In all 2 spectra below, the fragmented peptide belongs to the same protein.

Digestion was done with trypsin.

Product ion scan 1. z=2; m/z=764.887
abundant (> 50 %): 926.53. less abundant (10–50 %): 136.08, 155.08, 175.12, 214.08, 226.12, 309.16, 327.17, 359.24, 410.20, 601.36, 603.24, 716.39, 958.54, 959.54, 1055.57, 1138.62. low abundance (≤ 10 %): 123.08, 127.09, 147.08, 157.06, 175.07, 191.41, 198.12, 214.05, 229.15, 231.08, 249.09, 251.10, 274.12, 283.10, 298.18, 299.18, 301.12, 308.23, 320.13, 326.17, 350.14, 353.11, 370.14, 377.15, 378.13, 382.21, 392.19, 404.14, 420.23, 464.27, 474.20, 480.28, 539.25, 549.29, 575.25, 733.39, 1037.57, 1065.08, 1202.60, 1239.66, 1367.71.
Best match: PGATM(+15.99)EPLDLEALR (prob. 99%)
Fragment assignments: 175.12 -> y1, 359.24 -> y3, 601.36 -> y5, 716.39 -> y6, 926.53 -> y8, 1055.57 -> y9, 1202.60 -> y10, 155.08 -> b2, 226.12 -> b3, 327.17 -> b4, 474.20 -> b5, 603.24 -> b6, 1037.57 -> y9-18, 1239.66 -> y11-64, 1367.71 -> y13-64, 309.16 -> b4-18, 410.20 -> b5-64, 539.25 -> b6-64, 127.09 -> a2, 198.12 -> a3, 231.08 -> TM(+15.99)-18 internal, 249.09 -> TM(+15.99) internal, 320.13 -> ATM(+15.99) internal, 326.17 -> PLD internal, 377.15 -> GATM(+15.99) internal, 378.13 -> TM(+15.99)E internal

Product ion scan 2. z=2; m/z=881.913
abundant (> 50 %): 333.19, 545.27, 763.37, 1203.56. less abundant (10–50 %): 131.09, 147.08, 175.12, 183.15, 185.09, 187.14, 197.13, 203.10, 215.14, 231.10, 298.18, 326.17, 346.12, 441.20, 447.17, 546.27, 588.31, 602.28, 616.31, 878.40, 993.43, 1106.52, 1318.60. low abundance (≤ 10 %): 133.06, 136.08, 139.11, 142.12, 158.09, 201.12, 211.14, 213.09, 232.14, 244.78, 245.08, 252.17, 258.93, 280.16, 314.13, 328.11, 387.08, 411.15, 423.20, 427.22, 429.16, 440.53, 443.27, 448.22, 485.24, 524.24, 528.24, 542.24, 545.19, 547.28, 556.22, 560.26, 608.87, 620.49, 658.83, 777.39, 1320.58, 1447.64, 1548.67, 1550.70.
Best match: ITTEDPLN(+0.98)DFAPDTGR (prob. 99%)
Fragment assignments: 175.12 -> y1, 232.14 -> y2, 333.19 -> y3, 448.22 -> y4, 545.27 -> y5, 616.31 -> y6, 763.37 -> y7, 878.40 -> y8, 993.43 -> y9, 1106.52 -> y10, 1203.56 -> y11, 602.28 -> y11^2+, 1318.60 -> y12, 1447.64 -> y13, 1548.67 -> y14, 215.14 -> b2, 560.26 -> b5, 158.09 -> y1-17, 528.24 -> y5-17, 197.13 -> b2-18, 298.18 -> b3-18, 427.22 -> b4-18, 542.24 -> b5-18, 187.14 -> a2, 183.15 -> PL-28 internal, 185.09 -> DP-28 internal, 203.10 -> TT internal, 211.14 -> PL internal, 213.09 -> DP internal, 231.10 -> TE internal, 245.08 -> ED internal, 314.13 -> PDT internal, 326.17 -> DPL internal, 328.11 -> TED-18 internal, 346.12 -> TED internal, 441.20 -> DPLN(+0.98) internal, 447.17 -> TTED internal

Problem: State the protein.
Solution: Pyruvate carboxylase (PTSG_12562, F2UEH3, Salpingoeca rosetta).

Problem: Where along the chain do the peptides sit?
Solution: ITTEDPLNDFAPDTGR (331-346), PGATMEPLDLEALR (931-944).

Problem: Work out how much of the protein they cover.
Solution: 3% (30 of 1145 residues).